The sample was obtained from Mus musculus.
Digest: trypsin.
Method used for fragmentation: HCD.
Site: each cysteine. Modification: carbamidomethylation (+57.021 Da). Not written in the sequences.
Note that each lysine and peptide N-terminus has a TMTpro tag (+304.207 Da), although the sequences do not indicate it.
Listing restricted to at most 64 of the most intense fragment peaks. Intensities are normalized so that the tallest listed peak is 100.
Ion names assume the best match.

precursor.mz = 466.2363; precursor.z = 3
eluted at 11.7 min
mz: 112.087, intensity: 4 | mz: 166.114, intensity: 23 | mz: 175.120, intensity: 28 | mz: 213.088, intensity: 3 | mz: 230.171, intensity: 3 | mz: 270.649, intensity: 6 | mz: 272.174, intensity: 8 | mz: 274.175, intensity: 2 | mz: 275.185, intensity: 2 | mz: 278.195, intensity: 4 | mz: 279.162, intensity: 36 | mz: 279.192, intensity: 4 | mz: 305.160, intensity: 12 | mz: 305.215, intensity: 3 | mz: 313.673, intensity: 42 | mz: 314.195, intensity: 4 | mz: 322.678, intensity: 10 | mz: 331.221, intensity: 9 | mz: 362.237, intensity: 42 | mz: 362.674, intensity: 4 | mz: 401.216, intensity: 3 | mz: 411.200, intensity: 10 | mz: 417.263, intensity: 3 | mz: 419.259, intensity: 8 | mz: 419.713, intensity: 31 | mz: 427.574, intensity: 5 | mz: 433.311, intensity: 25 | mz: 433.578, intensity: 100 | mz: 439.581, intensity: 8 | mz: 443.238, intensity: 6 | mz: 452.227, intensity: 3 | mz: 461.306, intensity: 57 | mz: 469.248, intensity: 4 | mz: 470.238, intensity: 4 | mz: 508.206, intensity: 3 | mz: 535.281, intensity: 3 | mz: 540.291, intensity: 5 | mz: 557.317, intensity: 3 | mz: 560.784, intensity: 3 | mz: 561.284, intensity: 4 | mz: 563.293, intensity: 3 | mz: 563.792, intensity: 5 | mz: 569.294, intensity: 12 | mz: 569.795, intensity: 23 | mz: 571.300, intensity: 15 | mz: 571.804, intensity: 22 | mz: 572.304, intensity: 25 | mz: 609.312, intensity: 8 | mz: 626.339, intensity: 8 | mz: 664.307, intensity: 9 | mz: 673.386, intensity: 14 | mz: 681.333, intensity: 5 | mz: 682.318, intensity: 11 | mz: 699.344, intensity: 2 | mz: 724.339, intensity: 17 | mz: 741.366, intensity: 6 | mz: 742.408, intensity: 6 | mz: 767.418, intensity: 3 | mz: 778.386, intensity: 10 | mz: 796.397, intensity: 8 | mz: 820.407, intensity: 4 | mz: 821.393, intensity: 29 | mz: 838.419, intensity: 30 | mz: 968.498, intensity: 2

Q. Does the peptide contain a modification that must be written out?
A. Yes, as follows: phosphorylation on S5.

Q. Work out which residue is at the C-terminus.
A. Arginine (R)

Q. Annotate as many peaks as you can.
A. 175.120 y1 +R, 331.221 y2 +R, 166.114 y2++, 557.317 y4 +PE, 279.162 y4++, 362.237 b1 +G, 461.306 b2 +V, 673.386 b4 +PD, 314.195 y2-NH3, 443.238 y3-NH3, 540.291 y4-NH3, 270.649 y4-NH3++, 626.339 y5-H3PO4, 313.673 y5-H3PO4++, 741.366 y6-H3PO4, 838.419 y7-H3PO4, 419.713 y7-H3PO4++, 469.248 y8-H3PO4++, 742.408 b5-H3PO4, 968.498 b7-H3PO4, 433.311 a2, 433.578 precursor-H3PO4+++, 213.088 int PD, 112.087 Imm-R-NH3, 305.215 tag ion

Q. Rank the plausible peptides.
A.
#1 GVPDS(+79.97)PERR - high